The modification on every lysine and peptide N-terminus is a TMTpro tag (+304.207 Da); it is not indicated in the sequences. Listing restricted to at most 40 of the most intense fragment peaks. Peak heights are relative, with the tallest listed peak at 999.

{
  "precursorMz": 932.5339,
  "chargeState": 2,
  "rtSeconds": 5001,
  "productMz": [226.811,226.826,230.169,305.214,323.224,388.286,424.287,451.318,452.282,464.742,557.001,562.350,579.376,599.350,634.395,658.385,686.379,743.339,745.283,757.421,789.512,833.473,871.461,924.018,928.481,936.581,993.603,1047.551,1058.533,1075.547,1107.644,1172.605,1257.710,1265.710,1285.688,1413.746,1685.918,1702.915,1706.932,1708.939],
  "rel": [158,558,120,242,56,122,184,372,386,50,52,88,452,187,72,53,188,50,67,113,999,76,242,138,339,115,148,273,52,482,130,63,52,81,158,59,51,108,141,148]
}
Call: FFSANGFPIQK
ID confidence: very strong, 99%
Not ruled out: none found
Chemical formula: C77[13C]14H136N16[15N]4O21; Error: -0.4 ppm; Explained intensity: 75%; Bonds covered: 10 of 10; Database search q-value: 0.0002; Source protein: Glutamine--fructose-6-phosphate aminotransferase [isomerizing] (glmS, Q6MHW0); Measured neutral mass: 1863.053 Da; Order not shown by the fragments: none
Fragment annotation: cleaved tag (305.214); a1 (424.287); y1 (451.318); b1 (452.282); y2-NH3 (562.350); y2 (579.376); b2 (599.350); a3 (658.385); b3 (686.379); b4 (757.421); y4 (789.512); b5 (871.461); parent-NH3^2 (924.018); b6 (928.481); y5 (936.581); y6 (993.603); a7 (1047.551); b7-NH3 (1058.533); b7 (1075.547); y7 (1107.644); b8 (1172.605); y9 (1265.710); b9 (1285.688); b10 (1413.746)

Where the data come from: The sample was obtained from Bdellovibrio bacteriovorus HD100. The sample: strain: HD100 and K-12 MG1655; material: cell pellet; genotype: wild type; medium: Ca/HEPES buffer. Protease for the digest: trypsin. Mass spectrometer: Orbitrap Fusion Lumos.